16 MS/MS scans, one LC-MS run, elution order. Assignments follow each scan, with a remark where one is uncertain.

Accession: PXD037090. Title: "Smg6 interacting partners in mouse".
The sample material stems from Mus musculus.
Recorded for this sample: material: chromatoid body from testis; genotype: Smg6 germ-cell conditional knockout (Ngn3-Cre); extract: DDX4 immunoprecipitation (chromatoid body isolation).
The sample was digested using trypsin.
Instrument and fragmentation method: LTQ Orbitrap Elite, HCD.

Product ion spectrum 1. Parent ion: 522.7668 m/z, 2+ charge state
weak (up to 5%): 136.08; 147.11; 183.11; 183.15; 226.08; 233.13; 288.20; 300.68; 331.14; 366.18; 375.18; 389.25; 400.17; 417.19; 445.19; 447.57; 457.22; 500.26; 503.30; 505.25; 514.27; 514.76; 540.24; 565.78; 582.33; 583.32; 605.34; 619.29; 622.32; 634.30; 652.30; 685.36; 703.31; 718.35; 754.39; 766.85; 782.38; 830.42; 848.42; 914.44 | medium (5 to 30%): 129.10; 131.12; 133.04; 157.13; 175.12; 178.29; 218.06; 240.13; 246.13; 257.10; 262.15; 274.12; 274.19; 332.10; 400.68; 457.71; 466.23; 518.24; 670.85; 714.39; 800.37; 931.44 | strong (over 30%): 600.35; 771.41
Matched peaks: 133.04 [imm(C(cam))], 175.12 [y1], 218.06 [int C[Carbamidomethyl]G], 246.13 [a2], 274.12 [b2], 288.20 [y2], 300.68 [y5²⁺], 331.14 [b3], 332.10 [int C[Carbamidomethyl]GN], 389.25 [y3], 417.19 [a4], 445.19 [b4], 457.22 [y8-H2O²⁺], 457.71 [y8-NH3²⁺], 466.23 [y8²⁺], 503.30 [y4], 583.32 [y5-NH3], 600.35 [y5], 714.39 [y6], 754.39 [y7-NH3], 771.41 [y7], 931.44 [y8]
Proposed sequence: LC[Carbamidomethyl]GNPNTLR - 99%
Calculated monoisotopic mass: 1043.5182 Da
Share of listed intensity explained: 58%
Protein's organism: Mus musculus
Neutral mass: 1043.519 Da

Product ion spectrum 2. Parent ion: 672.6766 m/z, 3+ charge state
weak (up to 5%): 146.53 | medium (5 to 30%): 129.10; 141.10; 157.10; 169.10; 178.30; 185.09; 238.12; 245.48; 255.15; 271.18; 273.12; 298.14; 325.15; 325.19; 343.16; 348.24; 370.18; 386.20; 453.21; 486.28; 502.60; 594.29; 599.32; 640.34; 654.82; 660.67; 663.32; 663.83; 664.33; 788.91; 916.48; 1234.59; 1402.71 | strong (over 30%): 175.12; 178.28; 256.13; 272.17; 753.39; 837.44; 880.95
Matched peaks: 141.10 [int PA-CO], 157.10 [a2], 169.10 [int PA], 175.12 [y1], 185.09 [b2], 238.12 [b3-H2O], 255.15 [y2-NH3], 256.13 [b3], 272.17 [y2], 298.14 [int APE], 325.15 [b4-H2O], 343.16 [b4], 599.32 [y5], 640.34 [y11²⁺], 753.39 [y13²⁺], 788.91 [y14²⁺], 837.44 [y15²⁺], 880.95 [y16²⁺], 916.48 [y17²⁺]
Proposed sequence: SPASPAPEAVQRPEPTEPR - 99%
Calculated monoisotopic mass: 2015.0072 Da
Share of listed intensity explained: 66%
Protein's organism: Mus musculus
Neutral mass: 2015.008 Da

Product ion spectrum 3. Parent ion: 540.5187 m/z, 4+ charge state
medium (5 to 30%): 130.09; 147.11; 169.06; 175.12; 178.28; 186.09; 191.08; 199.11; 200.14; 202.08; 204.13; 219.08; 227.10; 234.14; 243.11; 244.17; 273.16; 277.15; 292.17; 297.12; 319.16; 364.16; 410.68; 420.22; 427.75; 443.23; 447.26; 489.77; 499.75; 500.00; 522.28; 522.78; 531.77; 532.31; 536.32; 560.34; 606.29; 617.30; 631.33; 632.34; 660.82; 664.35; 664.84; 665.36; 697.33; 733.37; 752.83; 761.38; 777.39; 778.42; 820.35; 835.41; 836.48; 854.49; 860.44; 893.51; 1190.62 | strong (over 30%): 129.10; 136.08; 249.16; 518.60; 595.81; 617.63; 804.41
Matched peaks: 129.10 [y1-H2O], 130.09 [y1-NH3], 136.08 [imm(Y)], 147.11 [y1], 234.14 [y2], 292.17 [b2], 364.16 [int PEH], 420.22 [b3], 443.23 [y11³⁺], 447.26 [int FVLS], 489.77 [y8²⁺], 499.75 [y17⁴⁺], 500.00 [y17⁴⁺ isotope], 518.60 [y13³⁺], 595.81 [y10²⁺], 606.29 [b5], 664.35 [y11²⁺], 777.39 [y13²⁺], 1190.62 [y10]
Proposed sequence: YKQADPEHPDNDRFVLSK - 90%
Calculated monoisotopic mass: 2158.0443 Da
Share of listed intensity explained: 45%
Protein's organism: Mus musculus
Neutral mass: 2158.046 Da

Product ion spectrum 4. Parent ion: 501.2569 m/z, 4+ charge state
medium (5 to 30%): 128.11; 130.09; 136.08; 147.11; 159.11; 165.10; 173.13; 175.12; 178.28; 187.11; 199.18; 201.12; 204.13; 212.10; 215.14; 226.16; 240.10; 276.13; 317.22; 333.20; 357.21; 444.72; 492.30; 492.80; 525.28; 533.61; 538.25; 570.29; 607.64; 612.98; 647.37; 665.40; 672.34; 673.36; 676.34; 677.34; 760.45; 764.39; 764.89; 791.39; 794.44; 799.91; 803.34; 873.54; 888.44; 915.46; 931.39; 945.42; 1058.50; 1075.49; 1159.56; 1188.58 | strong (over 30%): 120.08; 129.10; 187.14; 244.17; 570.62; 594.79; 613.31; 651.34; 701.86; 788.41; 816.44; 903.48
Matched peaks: 120.08 [imm(F)], 129.10 [y1-H2O], 130.09 [y1-NH3], 136.08 [imm(Y)], 147.11 [y1], 276.13 [b2], 333.20 [y5²⁺], 357.21 [y3-NH3], 533.61 [y13³⁺], 665.40 [y5], 764.39 [y12²⁺], 764.89 [y12²⁺ isotope], 791.39 [y13-NH3²⁺], 794.44 [y6], 799.91 [y13²⁺]
Proposed sequence: FQQAGYRDEIEYKQVK - 90%
Calculated monoisotopic mass: 2000.9956 Da
Share of listed intensity explained: 24%
Protein's organism: Mus musculus
Neutral mass: 2000.998 Da
Likely co-fragmented peptide: VTILC[Carbamidomethyl]DKFSGHPK/3 at m/z 501.27, with 201.12 [b2], 244.17 [y2], 525.28 [y5], 672.34 [y6], 915.46 [y8], 1075.49 [y9], 1188.58 [y10]

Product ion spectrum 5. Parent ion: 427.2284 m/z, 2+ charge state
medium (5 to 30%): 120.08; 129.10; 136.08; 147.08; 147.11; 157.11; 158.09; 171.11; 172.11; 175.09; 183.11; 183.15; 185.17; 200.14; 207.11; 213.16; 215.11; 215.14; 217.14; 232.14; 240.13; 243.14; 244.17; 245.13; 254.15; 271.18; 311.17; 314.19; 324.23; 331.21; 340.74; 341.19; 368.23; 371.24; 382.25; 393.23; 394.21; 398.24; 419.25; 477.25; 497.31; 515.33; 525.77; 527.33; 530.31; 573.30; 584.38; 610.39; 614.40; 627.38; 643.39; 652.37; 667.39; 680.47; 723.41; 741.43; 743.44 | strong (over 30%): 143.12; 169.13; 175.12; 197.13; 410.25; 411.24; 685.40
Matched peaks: 129.10 [y1-H2O], 136.08 [imm(Y)], 147.11 [y1], 175.09 [a2]
Proposed sequence: MADIYLK - 60%
Neutral mass: 852.442 Da

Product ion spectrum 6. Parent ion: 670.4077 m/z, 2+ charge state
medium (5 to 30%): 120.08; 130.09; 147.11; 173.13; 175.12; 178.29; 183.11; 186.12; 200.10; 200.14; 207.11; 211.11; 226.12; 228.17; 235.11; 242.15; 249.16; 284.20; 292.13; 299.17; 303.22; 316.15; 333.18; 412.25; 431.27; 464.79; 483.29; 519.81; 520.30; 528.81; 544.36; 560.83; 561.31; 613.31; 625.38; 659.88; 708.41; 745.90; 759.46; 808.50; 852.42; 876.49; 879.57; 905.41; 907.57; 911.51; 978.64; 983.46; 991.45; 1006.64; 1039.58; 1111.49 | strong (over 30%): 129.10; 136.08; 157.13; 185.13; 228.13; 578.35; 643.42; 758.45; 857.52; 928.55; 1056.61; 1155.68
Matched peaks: 129.10 [y1-H2O], 130.09 [y1-NH3], 147.11 [y1], 157.13 [a2], 185.13 [b2], 200.10 [int QA], 200.14 [int VQ-CO], 228.13 [int VQ], 242.15 [int LQ], 284.20 [b3], 299.17 [int VQA], 303.22 [y2], 412.25 [b4], 431.27 [y3], 464.79 [y8²⁺], 483.29 [b5], 519.81 [y9-H2O²⁺], 520.30 [y9-NH3²⁺], 528.81 [y9²⁺], 544.36 [y4], 578.35 [y10²⁺], 643.42 [y5], 758.45 [y6], 857.52 [y7], 928.55 [y8], 1039.58 [y9-NH3], 1056.61 [y9], 1155.68 [y10]
Proposed sequence: AIVQAVDVLQRK - 99%
Calculated monoisotopic mass: 1338.7983 Da
Share of listed intensity explained: 64%
Protein's organism: Mus musculus
Neutral mass: 1338.801 Da

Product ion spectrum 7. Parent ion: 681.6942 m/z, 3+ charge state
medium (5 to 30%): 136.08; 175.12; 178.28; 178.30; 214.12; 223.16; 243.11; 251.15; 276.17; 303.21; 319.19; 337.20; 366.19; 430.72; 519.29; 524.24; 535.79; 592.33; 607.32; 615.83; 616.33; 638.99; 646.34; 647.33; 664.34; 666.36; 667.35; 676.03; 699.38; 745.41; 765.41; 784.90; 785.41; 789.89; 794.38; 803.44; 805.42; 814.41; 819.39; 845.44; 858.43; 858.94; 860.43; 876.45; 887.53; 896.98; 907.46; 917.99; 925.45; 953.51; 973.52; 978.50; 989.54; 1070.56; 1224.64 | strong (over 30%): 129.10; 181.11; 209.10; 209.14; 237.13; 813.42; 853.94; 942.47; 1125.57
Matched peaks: 129.10 [y1-H2O], 181.11 [a2], 209.10 [b2], 303.21 [y2], 319.19 [b3-H2O], 337.20 [b3], 430.72 [b8²⁺], 519.29 [y4], 524.24 [int PPDVD], 535.79 [y8²⁺], 592.33 [y9²⁺], 607.32 [b11-NH3²⁺], 615.83 [b11²⁺], 616.33 [b11²⁺ isotope], 646.34 [b6], 666.36 [y5], 676.03 [parent-NH3³⁺], 699.38 [y11²⁺], 745.41 [b7], 805.42 [y13²⁺], 813.42 [y6], 845.44 [y14-NH3²⁺], 853.94 [y14²⁺], 860.43 [b8], 917.99 [y15²⁺], 925.45 [y7-NH3], 942.47 [y7], 953.51 [y16²⁺], 973.52 [b9], 1070.56 [y8]
Proposed sequence: HAKPPDVDLKEFFTDRK - 99%
Calculated monoisotopic mass: 2042.0585 Da
Share of listed intensity explained: 58%
Protein's organism: Mus musculus
Neutral mass: 2042.061 Da

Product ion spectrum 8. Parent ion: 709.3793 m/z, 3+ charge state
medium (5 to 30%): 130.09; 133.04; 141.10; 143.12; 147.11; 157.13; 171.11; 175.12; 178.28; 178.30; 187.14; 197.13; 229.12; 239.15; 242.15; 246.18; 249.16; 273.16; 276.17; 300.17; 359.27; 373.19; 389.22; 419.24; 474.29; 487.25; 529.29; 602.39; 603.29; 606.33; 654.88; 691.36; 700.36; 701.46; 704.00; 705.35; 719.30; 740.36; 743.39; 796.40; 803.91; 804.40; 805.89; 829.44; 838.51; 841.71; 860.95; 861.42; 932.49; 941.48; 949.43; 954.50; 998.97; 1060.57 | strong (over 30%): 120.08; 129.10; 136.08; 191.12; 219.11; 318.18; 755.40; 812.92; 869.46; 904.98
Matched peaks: 120.08 [imm(F)], 129.10 [y1-H2O], 130.09 [y1-NH3], 143.12 [int AV-CO], 147.11 [y1], 171.11 [int AV], 191.12 [a2], 219.11 [b2], 229.12 [int LD], 242.15 [int AVA], 246.18 [y2], 300.17 [b3-H2O], 318.18 [b3], 359.27 [y3], 389.22 [b4], 474.29 [y4], 602.39 [y5], 701.46 [y6], 755.40 [y13²⁺], 803.91 [y14-H2O²⁺], 804.40 [y14-NH3²⁺], 812.92 [y14²⁺], 838.51 [y7], 860.95 [y15-NH3²⁺], 869.46 [y15²⁺], 904.98 [y16²⁺], 954.50 [y17²⁺]
Proposed sequence: FAVALDSDQNNIHVKDIVK - 99%
Calculated monoisotopic mass: 2125.1168 Da
Share of listed intensity explained: 62%
Protein's organism: Mus musculus
Neutral mass: 2125.116 Da

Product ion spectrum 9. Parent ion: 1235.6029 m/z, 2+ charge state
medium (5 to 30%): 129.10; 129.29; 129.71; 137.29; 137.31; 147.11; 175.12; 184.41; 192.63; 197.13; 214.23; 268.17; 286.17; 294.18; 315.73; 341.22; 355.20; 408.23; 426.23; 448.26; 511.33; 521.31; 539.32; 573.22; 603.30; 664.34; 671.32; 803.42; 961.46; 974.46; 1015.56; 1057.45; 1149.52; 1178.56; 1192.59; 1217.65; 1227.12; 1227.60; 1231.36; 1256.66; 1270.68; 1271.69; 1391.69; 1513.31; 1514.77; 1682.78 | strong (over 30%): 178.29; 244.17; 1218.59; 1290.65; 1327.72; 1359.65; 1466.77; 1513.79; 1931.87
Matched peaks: 129.10 [a2], 147.11 [y1], 408.23 [b5-H2O], 426.23 [b5], 511.33 [a6], 521.31 [b6-H2O], 539.32 [b6], 671.32 [y12-H2O²⁺], 961.46 [y8], 1149.52 [y10], 1359.65 [y12], 1931.87 [y17]
Proposed sequence: VGAPTIPDSC[Carbamidomethyl]LPLGMSQEDNQLK - 90%
Calculated monoisotopic mass: 2469.1880 Da
Share of listed intensity explained: 20%
Protein's organism: Mus musculus
Neutral mass: 2469.191 Da

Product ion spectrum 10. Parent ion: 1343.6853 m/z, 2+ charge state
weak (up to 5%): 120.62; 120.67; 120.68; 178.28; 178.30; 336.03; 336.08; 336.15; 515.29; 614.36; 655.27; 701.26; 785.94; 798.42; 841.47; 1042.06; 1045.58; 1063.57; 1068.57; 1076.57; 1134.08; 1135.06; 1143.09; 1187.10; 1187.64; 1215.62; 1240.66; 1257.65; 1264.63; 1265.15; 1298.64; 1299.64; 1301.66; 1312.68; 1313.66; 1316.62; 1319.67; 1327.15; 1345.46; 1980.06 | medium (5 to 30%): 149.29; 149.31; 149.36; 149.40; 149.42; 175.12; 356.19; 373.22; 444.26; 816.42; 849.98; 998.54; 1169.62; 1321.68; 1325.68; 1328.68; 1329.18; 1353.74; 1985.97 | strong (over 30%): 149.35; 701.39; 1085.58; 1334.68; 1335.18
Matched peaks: 175.12 [y1], 356.19 [y3-NH3], 373.22 [y3], 444.26 [y4], 515.29 [y5], 614.36 [y6], 701.39 [y7], 785.94 [y15²⁺], 798.42 [y8-H2O], 816.42 [y8], 841.47 [y16-NH3²⁺], 849.98 [y16²⁺], 998.54 [y19²⁺], 1042.06 [y20²⁺], 1068.57 [y10-NH3], 1076.57 [y21-H2O²⁺], 1085.58 [y21²⁺], 1134.08 [y22-H2O²⁺], 1143.09 [y22²⁺], 1169.62 [y11-NH3], 1240.66 [y12-NH3], 1299.64 [y26-NH3²⁺], 1334.68 [parent-H2O²⁺], 1335.18 [parent-NH3²⁺], 1353.74 [y13-NH3], 1985.97 [b20]
Proposed sequence: ASVGSDSSPAEQTVLATLRDSVAAPTR - 99%
Calculated monoisotopic mass: 2685.3570 Da
Share of listed intensity explained: 61%
Protein's organism: Mus musculus
Neutral mass: 2685.356 Da

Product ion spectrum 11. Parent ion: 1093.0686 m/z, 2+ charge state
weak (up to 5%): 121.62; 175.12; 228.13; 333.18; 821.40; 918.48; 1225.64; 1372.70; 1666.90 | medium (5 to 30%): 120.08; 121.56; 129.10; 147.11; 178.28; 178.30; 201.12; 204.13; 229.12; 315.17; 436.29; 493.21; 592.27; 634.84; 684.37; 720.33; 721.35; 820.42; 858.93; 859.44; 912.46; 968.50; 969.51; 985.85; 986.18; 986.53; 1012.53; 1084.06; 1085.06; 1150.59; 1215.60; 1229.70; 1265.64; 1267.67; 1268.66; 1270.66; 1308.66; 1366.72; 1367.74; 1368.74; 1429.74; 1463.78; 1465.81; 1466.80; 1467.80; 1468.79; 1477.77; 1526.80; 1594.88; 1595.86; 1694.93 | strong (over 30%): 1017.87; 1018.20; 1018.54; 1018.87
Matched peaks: 129.10 [y1-H2O], 147.11 [y1], 204.13 [y2], 315.17 [y3-H2O], 333.18 [y3], 493.21 [y4], 592.27 [y5], 720.33 [y6], 918.48 [y8], 968.50 [b8], 1084.06 [parent-H2O²⁺], 1267.67 [b11], 1268.66 [b11 isotope], 1366.72 [b12], 1465.81 [b13]
Proposed sequence: LLQDVRQDLADVVQVC[Carbamidomethyl]EGK - 90%
Calculated monoisotopic mass: 2184.1209 Da
Share of listed intensity explained: 20%
Protein's organism: Mus musculus
Neutral mass: 2184.123 Da

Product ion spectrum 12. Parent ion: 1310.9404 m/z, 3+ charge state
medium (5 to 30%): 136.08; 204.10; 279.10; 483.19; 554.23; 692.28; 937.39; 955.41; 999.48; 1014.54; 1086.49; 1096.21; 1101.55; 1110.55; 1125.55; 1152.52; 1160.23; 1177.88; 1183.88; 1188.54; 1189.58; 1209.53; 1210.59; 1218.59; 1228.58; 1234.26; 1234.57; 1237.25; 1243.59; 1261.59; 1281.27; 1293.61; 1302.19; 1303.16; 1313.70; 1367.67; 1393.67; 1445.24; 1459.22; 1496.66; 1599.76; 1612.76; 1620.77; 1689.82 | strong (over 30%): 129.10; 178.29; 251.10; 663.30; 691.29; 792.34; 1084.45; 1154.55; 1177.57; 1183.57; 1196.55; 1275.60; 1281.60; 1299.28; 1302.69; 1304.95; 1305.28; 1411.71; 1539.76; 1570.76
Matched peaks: 136.08 [imm(Y)], 204.10 [y2], 251.10 [a2], 279.10 [b2], 483.19 [b4], 554.23 [b5], 663.30 [a6], 691.29 [b6], 792.34 [b7], 937.39 [b8-H2O], 955.41 [b8], 1084.45 [b9], 1101.55 [b19-H2O²⁺], 1110.55 [b19²⁺], 1152.52 [y12], 1196.55 [y23²⁺], 1209.53 [y13], 1304.95 [parent-H2O³⁺], 1305.28 [parent-NH3³⁺], 1367.67 [y26²⁺], 1393.67 [b12-H2O], 1496.66 [y15], 1539.76 [b13], 1599.76 [b29-H2O²⁺], 1620.77 [y30²⁺]
Proposed sequence: DYFGAHTYELLTKPGEFIHTNWTGHGGSVSSSSYNA - 90%
Calculated monoisotopic mass: 3929.7921 Da
Share of listed intensity explained: 42%
Protein's organism: Mus musculus
Neutral mass: 3929.799 Da

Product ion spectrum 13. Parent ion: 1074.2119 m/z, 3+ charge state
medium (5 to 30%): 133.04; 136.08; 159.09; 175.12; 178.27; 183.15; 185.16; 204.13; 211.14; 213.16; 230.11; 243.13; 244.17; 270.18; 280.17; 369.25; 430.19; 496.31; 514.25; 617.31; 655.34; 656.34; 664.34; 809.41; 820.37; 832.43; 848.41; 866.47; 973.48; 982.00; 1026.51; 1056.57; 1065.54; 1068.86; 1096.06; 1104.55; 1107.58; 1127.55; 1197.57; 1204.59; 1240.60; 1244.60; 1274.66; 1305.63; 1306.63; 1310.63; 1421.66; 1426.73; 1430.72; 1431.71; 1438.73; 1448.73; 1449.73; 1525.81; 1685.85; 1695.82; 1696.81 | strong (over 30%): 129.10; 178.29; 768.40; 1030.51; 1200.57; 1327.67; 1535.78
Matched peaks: 129.10 [y1-H2O], 133.04 [imm(C(cam))], 159.09 [imm(W)], 183.15 [int PL-CO], 185.16 [int LV-CO], 204.13 [y2], 211.14 [int PL], 213.16 [int LV], 496.31 [int PSLVV], 655.34 [b12-H2O²⁺], 656.34 [int PSLVVC[Carbamidomethyl]], 664.34 [b12²⁺], 768.40 [y14²⁺], 820.37 [b7], 832.43 [y7], 848.41 [y15²⁺], 982.00 [b18-H2O²⁺], 1026.51 [y9], 1030.51 [b9], 1096.06 [y20²⁺], 1127.55 [b10], 1197.57 [b11-NH3], 1310.63 [b12-NH3], 1327.67 [b12], 1426.73 [b13], 1438.73 [y13], 1525.81 [b14], 1535.78 [y14], 1685.85 [b15], 1695.82 [y15], 1696.81 [y15 isotope]
Proposed sequence: SKLAEC[Carbamidomethyl]MPLPSLVVC[Carbamidomethyl]PPTLTGHWVDEVGK - 90%
Calculated monoisotopic mass: 3219.6130 Da
Share of listed intensity explained: 57%
Protein's organism: Mus musculus
Neutral mass: 3219.614 Da

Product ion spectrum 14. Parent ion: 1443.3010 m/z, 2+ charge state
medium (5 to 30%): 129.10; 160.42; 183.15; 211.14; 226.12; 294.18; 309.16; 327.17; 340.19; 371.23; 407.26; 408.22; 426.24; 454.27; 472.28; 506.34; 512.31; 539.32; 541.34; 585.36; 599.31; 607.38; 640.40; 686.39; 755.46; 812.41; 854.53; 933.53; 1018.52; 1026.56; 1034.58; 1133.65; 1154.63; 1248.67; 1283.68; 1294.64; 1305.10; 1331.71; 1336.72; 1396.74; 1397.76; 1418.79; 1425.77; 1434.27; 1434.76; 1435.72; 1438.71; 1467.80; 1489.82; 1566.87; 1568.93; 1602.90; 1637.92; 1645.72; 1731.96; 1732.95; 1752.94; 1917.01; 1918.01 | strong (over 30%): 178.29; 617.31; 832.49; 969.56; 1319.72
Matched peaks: 129.10 [y1-H2O], 226.12 [int PQ], 294.18 [y2], 309.16 [int TPQ-H2O], 327.17 [int TPQ], 371.23 [int LKE], 407.26 [y3], 426.24 [int PQTV], 454.27 [b4-H2O], 472.28 [b4], 506.34 [y4], 539.32 [int PQTVL], 585.36 [b5], 607.38 [y5], 686.39 [int PQTVLF], 755.46 [b7], 832.49 [y7], 854.53 [b8], 933.53 [y8], 969.56 [b9], 1034.58 [y9], 1133.65 [y10], 1154.63 [b11], 1248.67 [y11], 1283.68 [b12], 1319.72 [y12], 1418.79 [y13], 1434.27 [parent-H2O²⁺], 1434.76 [parent-NH3²⁺], 1467.80 [b14], 1489.82 [y14], 1566.87 [b15], 1602.90 [y15], 1637.92 [b16], 1731.96 [y16], 1732.95 [y16 isotope], 1752.94 [b17], 1917.01 [y18], 1918.01 [y18 isotope]
Proposed sequence: TLKELGLVDGQELAVADVTTPQTVLFK - 99%
Calculated monoisotopic mass: 2884.5797 Da
Share of listed intensity explained: 67%
Protein's organism: Mus musculus
Neutral mass: 2884.587 Da

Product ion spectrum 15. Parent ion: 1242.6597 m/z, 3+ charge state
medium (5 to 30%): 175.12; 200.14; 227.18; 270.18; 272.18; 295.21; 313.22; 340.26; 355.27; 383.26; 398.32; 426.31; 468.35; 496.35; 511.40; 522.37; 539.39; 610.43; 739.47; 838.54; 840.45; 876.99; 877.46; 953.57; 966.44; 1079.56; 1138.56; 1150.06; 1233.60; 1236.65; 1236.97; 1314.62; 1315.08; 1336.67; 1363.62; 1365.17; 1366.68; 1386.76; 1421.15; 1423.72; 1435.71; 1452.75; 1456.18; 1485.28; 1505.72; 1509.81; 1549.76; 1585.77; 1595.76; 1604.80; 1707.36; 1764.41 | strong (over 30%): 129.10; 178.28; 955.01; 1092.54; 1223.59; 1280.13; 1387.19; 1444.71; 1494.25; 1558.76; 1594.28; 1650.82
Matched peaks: 175.12 [y1], 200.14 [b2], 227.18 [int LL], 270.18 [int GVL], 295.21 [b3-H2O], 313.22 [b3], 340.26 [int LLL], 355.27 [int KLL], 426.31 [b4], 468.35 [int KLLL], 511.40 [a5], 522.37 [b5-NH3], 539.39 [b5], 610.43 [b6], 739.47 [b7], 838.54 [b8], 840.45 [y8], 953.57 [b9], 955.01 [y18²⁺], 1092.54 [y20²⁺], 1150.06 [y21²⁺], 1223.59 [y22²⁺], 1236.65 [parent-H2O³⁺], 1236.97 [parent-NH3³⁺], 1280.13 [y23²⁺], 1336.67 [y24²⁺], 1387.19 [y25²⁺], 1435.71 [y26-H2O²⁺], 1444.71 [y26²⁺], 1494.25 [y27²⁺], 1549.76 [y28-H2O²⁺], 1558.76 [y28²⁺], 1585.77 [y29-NH3²⁺], 1594.28 [y29²⁺], 1650.82 [y30²⁺], 1707.36 [y31²⁺]
Proposed sequence: AKLLLAEVDTLLFDC[Carbamidomethyl]DGVLWRGETAVPGAPETLR - 90%
Calculated monoisotopic mass: 3724.9498 Da
Share of listed intensity explained: 75%
Protein's organism: Mus musculus
Neutral mass: 3724.957 Da

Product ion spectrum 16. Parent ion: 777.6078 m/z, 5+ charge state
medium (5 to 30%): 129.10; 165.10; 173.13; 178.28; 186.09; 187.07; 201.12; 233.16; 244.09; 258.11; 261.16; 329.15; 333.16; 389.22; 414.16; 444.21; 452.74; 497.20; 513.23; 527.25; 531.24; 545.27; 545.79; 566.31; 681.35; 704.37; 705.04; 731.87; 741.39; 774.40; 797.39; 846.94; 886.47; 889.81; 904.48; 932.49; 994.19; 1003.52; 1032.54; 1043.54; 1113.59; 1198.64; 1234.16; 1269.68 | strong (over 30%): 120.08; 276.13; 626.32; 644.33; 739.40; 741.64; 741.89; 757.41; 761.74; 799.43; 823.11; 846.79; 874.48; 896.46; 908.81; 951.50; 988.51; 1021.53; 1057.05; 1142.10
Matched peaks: 120.08 [imm(F)], 173.13 [a2], 186.09 [int QG], 187.07 [int GE], 201.12 [b2], 233.16 [int LF-CO], 244.09 [int DQ], 258.11 [int AGE], 261.16 [int LF], 276.13 [int FQ], 329.15 [int AGEA], 333.16 [int FQG], 389.22 [int LFQ], 444.21 [b4], 527.25 [b5-H2O], 566.31 [y10²⁺], 626.32 [b6-H2O], 644.33 [b6], 681.35 [y18³⁺], 704.37 [y6], 705.04 [y19³⁺], 731.87 [y13²⁺], 739.40 [b7-H2O], 757.41 [b7], 761.74 [y21³⁺], 797.39 [y14²⁺], 799.43 [y22³⁺], 823.11 [y23³⁺], 846.79 [y24³⁺], 874.48 [y8], 886.47 [b8-H2O], 889.81 [y25³⁺], 896.46 [y16²⁺], 904.48 [b8], 908.81 [y26³⁺], 932.49 [y27³⁺], 951.50 [y28³⁺], 994.19 [y29³⁺], 1003.52 [y9], 1021.53 [y18²⁺], 1032.54 [b9], 1057.05 [y19²⁺], 1113.59 [y20²⁺], 1142.10 [y21²⁺], 1198.64 [y22²⁺], 1234.16 [y23²⁺], 1269.68 [y24²⁺]
Proposed sequence: LSDQTVLFQGAGEAALGIAHLVVMAMEKEGLSKENAR - 99%
Calculated monoisotopic mass: 3882.9972 Da
Share of listed intensity explained: 82%
Protein's organism: Mus musculus
Neutral mass: 3883.003 Da